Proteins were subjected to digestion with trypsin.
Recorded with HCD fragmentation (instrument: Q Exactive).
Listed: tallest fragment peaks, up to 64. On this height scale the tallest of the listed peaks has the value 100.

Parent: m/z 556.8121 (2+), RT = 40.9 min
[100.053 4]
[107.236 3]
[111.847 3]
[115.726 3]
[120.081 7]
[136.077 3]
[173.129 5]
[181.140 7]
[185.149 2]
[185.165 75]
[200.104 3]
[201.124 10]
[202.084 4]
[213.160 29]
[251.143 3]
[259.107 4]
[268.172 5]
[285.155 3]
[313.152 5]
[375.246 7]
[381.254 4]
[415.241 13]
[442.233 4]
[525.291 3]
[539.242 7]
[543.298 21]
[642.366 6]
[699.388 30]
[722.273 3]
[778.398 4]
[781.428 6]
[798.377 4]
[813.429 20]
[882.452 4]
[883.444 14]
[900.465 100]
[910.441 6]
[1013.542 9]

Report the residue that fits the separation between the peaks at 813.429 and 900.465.
The peaks are 87.036 apart, matching serine (S) with residue mass 87.032.

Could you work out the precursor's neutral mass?
It is 1111.610 Da, since (m/z − 1.00728) × 2 gives that value.

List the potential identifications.
VLSNGVQFSR(+6)
Posterior probability: 99%

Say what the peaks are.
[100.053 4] n/a
[107.236 3] n/a
[111.847 3] n/a
[115.726 3] n/a
[120.081 7] F immonium
[136.077 3] n/a
[173.129 5] int LS-CO
[181.140 7] y1
[185.149 2] n/a
[185.165 75] a2
[200.104 3] n/a
[201.124 10] int LS
[202.084 4] n/a
[213.160 29] b2
[251.143 3] y2-NH3
[259.107 4] n/a
[268.172 5] y2
[285.155 3] int GVQ
[313.152 5] n/a
[375.246 7] n/a
[381.254 4] n/a
[415.241 13] y3
[442.233 4] n/a
[525.291 3] y4-H2O
[539.242 7] n/a
[543.298 21] y4
[642.366 6] y5
[699.388 30] y6
[722.273 3] n/a
[778.398 4] n/a
[781.428 6] n/a
[798.377 4] n/a
[813.429 20] y7
[882.452 4] y8-H2O
[883.444 14] y8-NH3
[900.465 100] y8
[910.441 6] n/a
[1013.542 9] y9

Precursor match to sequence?
+1.4 ppm, based on a calculated m/z of 556.8113.

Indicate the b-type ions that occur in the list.
b2.

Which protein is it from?
Galactose mutarotase (GALM, Q96C23), residues 122 to 131.